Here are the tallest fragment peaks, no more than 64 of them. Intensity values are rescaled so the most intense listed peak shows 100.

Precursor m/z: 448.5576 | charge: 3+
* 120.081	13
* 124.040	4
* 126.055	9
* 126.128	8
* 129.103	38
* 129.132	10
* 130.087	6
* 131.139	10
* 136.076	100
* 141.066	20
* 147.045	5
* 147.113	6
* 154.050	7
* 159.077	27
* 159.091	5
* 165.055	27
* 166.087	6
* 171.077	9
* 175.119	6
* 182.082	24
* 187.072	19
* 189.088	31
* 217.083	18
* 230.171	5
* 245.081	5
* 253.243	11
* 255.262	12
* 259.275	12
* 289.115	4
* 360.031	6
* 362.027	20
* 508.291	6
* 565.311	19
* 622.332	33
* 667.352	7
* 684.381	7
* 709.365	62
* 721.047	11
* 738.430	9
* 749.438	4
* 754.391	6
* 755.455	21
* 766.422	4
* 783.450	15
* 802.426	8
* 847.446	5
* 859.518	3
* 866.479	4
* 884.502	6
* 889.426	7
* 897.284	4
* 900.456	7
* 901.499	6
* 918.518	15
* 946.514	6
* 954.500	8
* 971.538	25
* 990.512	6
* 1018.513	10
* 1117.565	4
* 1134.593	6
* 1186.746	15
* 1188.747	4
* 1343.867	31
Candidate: SEAERKAQVYY [0.90]
Precursor mass error: -0.6 ppm
Cleavages seen: 3 of 10
Stretches of unproven order: S1-E2, A3-Q8, V9-Y10
Marked peaks: 182.08: y1, 217.08: b2, 900.46: b8, 754.39: b7-H2O, 189.09: a2, 136.08: immonium Y
Further peaks fit a co-eluting peptide: GESGGSRVF, 2+, precursor 448.22. Ions: 166.09: y1, 187.07: b2, 508.29: y4, 565.31: y5, 622.33: y6, 709.37: y7

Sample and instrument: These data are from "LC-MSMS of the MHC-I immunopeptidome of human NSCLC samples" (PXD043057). Origin (species): Homo sapiens. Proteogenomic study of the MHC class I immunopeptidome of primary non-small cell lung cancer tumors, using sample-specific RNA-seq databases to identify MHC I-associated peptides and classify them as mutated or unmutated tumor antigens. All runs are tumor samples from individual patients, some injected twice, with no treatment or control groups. Conditions of this sample: material: lung tumor tissue; clinical group: non-small cell lung carcinoma; extract: MHC class I immunoprecipitation (W6/32), eluted peptides. The peptides went into the measurement without being digested by a protease. MS instrument: orbitrap.